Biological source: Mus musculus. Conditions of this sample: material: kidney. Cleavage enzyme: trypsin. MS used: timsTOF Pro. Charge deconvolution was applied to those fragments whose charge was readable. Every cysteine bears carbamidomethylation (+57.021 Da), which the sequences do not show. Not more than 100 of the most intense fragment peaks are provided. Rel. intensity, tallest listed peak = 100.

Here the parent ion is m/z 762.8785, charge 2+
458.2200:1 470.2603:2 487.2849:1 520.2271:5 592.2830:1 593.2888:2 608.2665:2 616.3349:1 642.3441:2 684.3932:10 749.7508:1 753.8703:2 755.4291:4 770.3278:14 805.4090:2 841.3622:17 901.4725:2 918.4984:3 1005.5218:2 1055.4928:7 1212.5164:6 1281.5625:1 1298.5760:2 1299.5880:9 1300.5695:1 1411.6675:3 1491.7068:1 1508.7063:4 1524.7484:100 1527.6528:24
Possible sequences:
1) ILDQK[+86.0368]AYSCANR (90%)
Modified residues: hydroxyisobutyrylation on K5; Elemental formula: C64H105N19O22S; Precursor mass error: +1.5 ppm; Source protein: Collagen alpha-1(XV) chain (Col15a1, O35206); Order not shown by the fragments: C9-R12
Peak labels:
520.2271: y4
770.3278: y6
841.3622: y7
1055.4928: y8
592.2830: y9^2+
1298.5760: y10
1411.6675: y11
470.2603: b4
684.3932: b5
755.4291: b6
918.4984: b7
1005.5218: b8
1281.5625: y10-17
901.4725: b7-17
753.8703: p-18^2+
1524.7484: p